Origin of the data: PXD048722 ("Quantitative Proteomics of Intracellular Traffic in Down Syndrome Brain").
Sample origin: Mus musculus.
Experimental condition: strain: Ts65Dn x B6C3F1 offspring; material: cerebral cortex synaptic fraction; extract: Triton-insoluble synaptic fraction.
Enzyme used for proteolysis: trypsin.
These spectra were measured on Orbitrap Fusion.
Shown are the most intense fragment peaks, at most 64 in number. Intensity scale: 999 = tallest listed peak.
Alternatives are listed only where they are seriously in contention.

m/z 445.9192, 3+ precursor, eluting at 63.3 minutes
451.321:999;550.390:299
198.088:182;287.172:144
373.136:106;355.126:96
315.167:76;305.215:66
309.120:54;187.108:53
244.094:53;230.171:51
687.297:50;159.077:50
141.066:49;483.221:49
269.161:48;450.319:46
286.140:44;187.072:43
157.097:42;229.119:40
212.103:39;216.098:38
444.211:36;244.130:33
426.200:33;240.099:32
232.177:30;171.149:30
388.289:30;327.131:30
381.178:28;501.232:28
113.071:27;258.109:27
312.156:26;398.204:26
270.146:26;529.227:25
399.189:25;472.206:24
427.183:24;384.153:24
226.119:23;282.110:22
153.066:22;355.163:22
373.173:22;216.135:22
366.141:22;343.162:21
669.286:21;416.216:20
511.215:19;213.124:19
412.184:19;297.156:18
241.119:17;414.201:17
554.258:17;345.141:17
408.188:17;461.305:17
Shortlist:
1) ASGVEGADVVK[TMTpro]: 99%
Mods: a TMTpro tag on K11
Elemental formula: C51[13C]7H99N13[15N]2O20
Calculated monoisotopic mass: 1334.7366 Da
Explained intensity: 72%
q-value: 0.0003
Protein: Hexokinase-1 (Hk1, P17710)
Position in protein: 233-243
Organism: Mus musculus
Neutral mass: 1334.736 Da
Order not shown by the fragments: A1-S2, A7-D8
Identified fragments:
451.321:999 [y_1];550.390:299 [y_2]
198.088:182 [b_3-H2O];287.172:144 [a_4]
373.136:106 [internal EGAD];355.126:96 [none]
315.167:76 [b_4];305.215:66 [whole tag]
309.120:54 [none];187.108:53 [none]
244.094:53 [internal GAD];230.171:51 [none]
687.297:50 [b_8];159.077:50 [b_2]
141.066:49 [b_2-H2O];483.221:49 [b_6-H2O]
269.161:48 [none];450.319:46 [none]
286.140:44 [internal GVE];187.072:43 [internal EG]
157.097:42 [internal GV];229.119:40 [internal VE]
212.103:39 [none];216.098:38 [b_3]
444.211:36 [b_5];244.130:33 [internal SGV]
426.200:33 [b_5-H2O];240.099:32 [internal EGA-H2O]
232.177:30 [none];171.149:30 [none]
388.289:30 [none];327.131:30 [none]
381.178:28 [none];501.232:28 [b_6]
113.071:27 [none];258.109:27 [internal EGA]
312.156:26 [none];398.204:26 [none]
270.146:26 [none];529.227:25 [none]
399.189:25 [none];472.206:24 [none]
427.183:24 [none];384.153:24 [none]
226.119:23 [internal SGV-H2O];282.110:22 [none]
153.066:22 [none];355.163:22 [none]
373.173:22 [internal SGVE];216.135:22 [none]
366.141:22 [none];343.162:21 [internal GVEG]
669.286:21 [b_8-H2O];416.216:20 [a_5]
511.215:19 [none];213.124:19 [none]
412.184:19 [none];297.156:18 [b_4-H2O]
241.119:17 [none];414.201:17 [none]
554.258:17 [b_7-H2O];345.141:17 [none]
408.188:17 [none];461.305:17 [none]